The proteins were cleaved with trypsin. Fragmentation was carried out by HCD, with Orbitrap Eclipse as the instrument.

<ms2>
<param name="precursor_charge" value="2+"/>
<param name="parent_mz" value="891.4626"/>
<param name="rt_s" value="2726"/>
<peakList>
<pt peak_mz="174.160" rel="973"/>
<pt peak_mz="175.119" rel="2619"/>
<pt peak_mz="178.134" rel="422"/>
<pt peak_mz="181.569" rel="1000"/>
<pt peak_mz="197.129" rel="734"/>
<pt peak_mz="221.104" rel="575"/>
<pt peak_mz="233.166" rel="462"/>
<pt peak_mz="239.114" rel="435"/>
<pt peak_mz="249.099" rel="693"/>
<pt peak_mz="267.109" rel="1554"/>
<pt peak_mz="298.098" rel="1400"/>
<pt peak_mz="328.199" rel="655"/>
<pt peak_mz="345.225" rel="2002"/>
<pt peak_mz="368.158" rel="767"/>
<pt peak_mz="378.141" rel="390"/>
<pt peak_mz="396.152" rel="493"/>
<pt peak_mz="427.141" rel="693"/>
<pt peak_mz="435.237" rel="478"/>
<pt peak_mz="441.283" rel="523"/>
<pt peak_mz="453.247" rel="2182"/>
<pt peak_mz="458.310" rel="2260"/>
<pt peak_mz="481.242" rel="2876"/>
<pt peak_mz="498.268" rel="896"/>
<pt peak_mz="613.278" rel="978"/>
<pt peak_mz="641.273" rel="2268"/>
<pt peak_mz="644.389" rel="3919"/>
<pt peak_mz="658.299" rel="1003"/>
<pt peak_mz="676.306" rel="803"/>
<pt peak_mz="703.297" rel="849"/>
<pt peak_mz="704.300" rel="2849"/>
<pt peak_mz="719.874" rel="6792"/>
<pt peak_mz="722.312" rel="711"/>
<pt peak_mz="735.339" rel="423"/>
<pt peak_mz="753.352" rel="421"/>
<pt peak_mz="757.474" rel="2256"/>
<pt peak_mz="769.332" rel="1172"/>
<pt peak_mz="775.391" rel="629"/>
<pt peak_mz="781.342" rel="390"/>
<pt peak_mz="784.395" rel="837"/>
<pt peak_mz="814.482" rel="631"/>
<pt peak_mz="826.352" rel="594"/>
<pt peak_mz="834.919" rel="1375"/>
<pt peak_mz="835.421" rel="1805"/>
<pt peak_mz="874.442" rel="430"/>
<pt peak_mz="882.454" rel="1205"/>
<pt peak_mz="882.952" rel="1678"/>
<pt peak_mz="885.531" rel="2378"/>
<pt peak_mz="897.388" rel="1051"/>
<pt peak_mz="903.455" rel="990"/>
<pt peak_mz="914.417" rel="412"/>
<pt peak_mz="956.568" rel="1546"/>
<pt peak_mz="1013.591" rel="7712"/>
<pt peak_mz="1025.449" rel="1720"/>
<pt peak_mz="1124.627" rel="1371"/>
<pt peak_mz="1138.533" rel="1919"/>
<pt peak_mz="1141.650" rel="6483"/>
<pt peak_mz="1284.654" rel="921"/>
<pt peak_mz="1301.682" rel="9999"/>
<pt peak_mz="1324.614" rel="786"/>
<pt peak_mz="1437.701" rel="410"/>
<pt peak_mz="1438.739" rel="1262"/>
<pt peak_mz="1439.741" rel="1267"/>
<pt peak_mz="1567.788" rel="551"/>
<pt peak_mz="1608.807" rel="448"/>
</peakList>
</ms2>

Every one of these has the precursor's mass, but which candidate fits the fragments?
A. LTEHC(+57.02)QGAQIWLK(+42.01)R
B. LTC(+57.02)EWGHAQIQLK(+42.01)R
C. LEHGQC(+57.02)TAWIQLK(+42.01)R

Select A (LTEHC(+57.02)QGAQIWLK(+42.01)R).

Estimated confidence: almost certain, 99%
Peak assignments: 175.119 (y1) | 197.129 (b2-H2O) | 239.114 (internal EH-CO) | 249.099 (internal EH-H2O) | 267.109 (internal EH) | 298.098 (internal HC(+57.02)) | 328.199 (y2-NH3) | 345.225 (y2) | 368.158 (internal TEH) | 427.141 (internal EHC(+57.02)) | 441.283 (y3-NH3) | 453.247 (a4) | 458.310 (y3) | 481.242 (b4) | 613.278 (a5) | 641.273 (b5) | 644.389 (y4) | 719.874 (y11++) | 757.474 (y5) | 769.332 (b6) | 775.391 (y12-H2O++) | 784.395 (y12++) | 826.352 (b7) | 834.919 (y13++) | 835.421 (y13++ M+1) | 882.454 (precursor-H2O++) | 882.952 (precursor-NH3++) | 885.531 (y6) | 897.388 (b8) | 956.568 (y7) | 1013.591 (y8) | 1025.449 (b9) | 1124.627 (y9-NH3) | 1138.533 (b10) | 1141.650 (y9) | 1284.654 (y10-NH3) | 1301.682 (y10) | 1324.614 (b11) | 1437.701 (b12) | 1438.739 (y11) | 1439.741 (y11 M+1) | 1567.788 (y12)